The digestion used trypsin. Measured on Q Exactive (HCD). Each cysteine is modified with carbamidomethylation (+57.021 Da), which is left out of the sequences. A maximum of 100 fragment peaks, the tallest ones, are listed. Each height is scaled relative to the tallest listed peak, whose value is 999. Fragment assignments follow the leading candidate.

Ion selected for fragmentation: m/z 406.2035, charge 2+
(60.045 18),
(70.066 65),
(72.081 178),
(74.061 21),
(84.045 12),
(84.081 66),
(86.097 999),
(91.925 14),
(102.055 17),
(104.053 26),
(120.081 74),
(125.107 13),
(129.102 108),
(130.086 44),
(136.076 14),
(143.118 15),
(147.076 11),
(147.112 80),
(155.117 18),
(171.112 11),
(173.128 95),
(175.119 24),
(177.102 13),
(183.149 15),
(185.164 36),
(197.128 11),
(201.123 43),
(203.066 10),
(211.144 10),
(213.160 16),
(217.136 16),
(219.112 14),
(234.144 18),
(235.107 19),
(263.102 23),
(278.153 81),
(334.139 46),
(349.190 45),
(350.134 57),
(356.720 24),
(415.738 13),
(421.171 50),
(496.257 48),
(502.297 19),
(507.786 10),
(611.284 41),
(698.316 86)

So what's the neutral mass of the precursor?
810.392 Da, obtained as 2 × (m/z − 1.00728).

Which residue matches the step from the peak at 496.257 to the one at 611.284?
Gap of 115.027 observed, consistent with residue mass 115.027 for aspartate (D).

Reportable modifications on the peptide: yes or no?
Modifications to report: none.

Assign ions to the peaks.
y1 +K 147.112
y2 +M 278.153
y3 +A 349.190
y4 +F 496.257
y5 +D 611.284
y6 +S 698.316
b2 +LS 201.123
y1-H2O 129.102
y1-NH3 130.086
a2 173.128
int. SD 203.066
int. FA 219.112
int. DF-CO 235.107
int. DF 263.102
int. DFA 334.139
int. SDF 350.134
int. SDFA 421.171
imm. S 60.045
imm. K-NH3 84.081
imm. L/I 86.097
imm. M 104.053
imm. F 120.081

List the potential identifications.
#1 LSDFAMK (99%)

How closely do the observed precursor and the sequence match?
m/z (calc) = 406.2046; error = -2.6 ppm.

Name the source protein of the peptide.
Adenylosuccinate lyase (Cthe_0741, A3DDE7, Acetivibrio thermocellus), residues 134 to 140.